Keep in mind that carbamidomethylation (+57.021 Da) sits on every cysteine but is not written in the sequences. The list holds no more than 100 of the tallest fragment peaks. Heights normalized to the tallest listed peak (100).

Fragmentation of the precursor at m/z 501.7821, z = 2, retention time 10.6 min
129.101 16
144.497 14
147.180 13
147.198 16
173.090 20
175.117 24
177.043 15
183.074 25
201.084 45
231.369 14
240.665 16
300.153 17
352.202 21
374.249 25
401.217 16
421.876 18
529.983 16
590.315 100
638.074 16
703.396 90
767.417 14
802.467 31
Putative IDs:
1) EAVLSEAKR	99%
Chemical formula: C42H75N13O15 | Calculated monoisotopic mass: 1001.5506 Da | Precursor error: -0.9 ppm | Matched intensity: 68% | Neutral mass: 1001.550 Da
Peak identities: 175.12 = y1; 374.25 = y3; 590.32 = y5; 703.40 = y6; 352.20 = y6++; 802.47 = y7; 201.08 = b2; 300.15 = b3; 183.07 = b2-H2O; 173.09 = a2

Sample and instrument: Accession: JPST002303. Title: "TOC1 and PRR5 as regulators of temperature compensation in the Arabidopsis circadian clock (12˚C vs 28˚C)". Sample organism: Arabidopsis thaliana. Proteins were digested with trypsin. Mass spectrometer: Orbitrap Exploris 480. Fragmentation method: HCD.